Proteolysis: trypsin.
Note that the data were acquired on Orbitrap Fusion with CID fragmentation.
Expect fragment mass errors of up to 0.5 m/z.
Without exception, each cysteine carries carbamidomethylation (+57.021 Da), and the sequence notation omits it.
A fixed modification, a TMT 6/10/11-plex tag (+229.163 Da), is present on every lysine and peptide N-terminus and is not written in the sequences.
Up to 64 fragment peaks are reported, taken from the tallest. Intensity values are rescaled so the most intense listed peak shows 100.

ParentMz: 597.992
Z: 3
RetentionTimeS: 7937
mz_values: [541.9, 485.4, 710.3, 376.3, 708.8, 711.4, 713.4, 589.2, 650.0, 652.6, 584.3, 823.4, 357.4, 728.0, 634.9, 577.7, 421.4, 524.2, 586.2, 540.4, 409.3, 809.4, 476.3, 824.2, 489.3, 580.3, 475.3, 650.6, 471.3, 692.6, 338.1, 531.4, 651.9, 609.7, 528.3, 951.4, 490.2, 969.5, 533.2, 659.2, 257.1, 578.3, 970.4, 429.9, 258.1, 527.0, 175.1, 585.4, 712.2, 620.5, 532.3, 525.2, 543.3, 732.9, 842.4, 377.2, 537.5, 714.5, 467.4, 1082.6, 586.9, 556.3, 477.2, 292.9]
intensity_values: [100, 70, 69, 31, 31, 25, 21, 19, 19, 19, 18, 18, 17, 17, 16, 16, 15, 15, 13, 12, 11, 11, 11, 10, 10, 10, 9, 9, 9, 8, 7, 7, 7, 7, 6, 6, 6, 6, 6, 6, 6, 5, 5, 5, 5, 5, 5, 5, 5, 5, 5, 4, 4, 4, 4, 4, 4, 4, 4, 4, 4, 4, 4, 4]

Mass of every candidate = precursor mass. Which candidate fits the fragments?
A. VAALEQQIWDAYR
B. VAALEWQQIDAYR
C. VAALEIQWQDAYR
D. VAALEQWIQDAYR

Final answer: A, VAALEQQIWDAYR. In terms of matched b and y ions, the counts are 15 for A, 9 for B, 10 for C and 12 for D.

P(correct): 0.99
Ion assignments: 175.1 -> y1; 338.1 -> y2; 409.3 -> y3; 524.2 -> y4; 710.3 -> y5; 823.4 -> y6; 951.4 -> y7; 540.4 -> y8(2+); 471.3 -> b3; 584.3 -> b4; 713.4 -> b5; 357.4 -> b5(2+); 421.4 -> b6(2+); 969.5 -> b7; 485.4 -> b7(2+); 1082.6 -> b8; 541.9 -> b8(2+); 634.9 -> b9(2+); 728.0 -> b11(2+); 809.4 -> b12(2+); 556.3 -> a4; 476.3 -> y7(2+) or b7-H2O(2+); 525.2 -> y4 isotope; 585.4 -> b4 isotope; 711.4 -> y5 isotope; 714.5 -> b5 isotope; 824.2 -> y6 isotope